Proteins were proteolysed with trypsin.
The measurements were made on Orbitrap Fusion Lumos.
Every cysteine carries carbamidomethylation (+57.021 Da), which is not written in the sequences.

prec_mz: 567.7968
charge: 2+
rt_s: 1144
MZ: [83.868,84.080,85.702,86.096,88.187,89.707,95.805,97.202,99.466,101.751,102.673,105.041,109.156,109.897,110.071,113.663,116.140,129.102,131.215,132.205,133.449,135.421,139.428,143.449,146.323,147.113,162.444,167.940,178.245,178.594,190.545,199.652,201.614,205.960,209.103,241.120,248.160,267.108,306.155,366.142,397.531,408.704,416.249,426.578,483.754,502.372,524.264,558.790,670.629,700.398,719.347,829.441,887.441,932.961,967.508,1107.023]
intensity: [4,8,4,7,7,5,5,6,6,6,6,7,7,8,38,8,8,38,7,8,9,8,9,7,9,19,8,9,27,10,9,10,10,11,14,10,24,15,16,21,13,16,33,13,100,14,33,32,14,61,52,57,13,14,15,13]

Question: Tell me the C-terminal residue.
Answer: It is lysine (K).

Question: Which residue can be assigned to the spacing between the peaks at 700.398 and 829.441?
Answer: Difference 129.043, in line with glutamate (E) (residue mass 129.043).

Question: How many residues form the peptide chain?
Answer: 11 residues long.

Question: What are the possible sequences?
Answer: PAHEGINPATK
Match probability: 99%

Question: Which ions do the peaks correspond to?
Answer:
Imm-K-NH3 84.080
Imm-L/I 86.096
Imm-H 110.071
y1-H2O+ 129.102
y1+ 147.113
int. AH 209.103
y2+ 248.160
int. HE 267.108
b3+ 306.155
b8++ 408.704
y4+ 416.249
y9++ 483.754
parent-H2O++ 558.790
y7+ 700.398
b7+ 719.347
y8+ 829.441
b9+ 887.441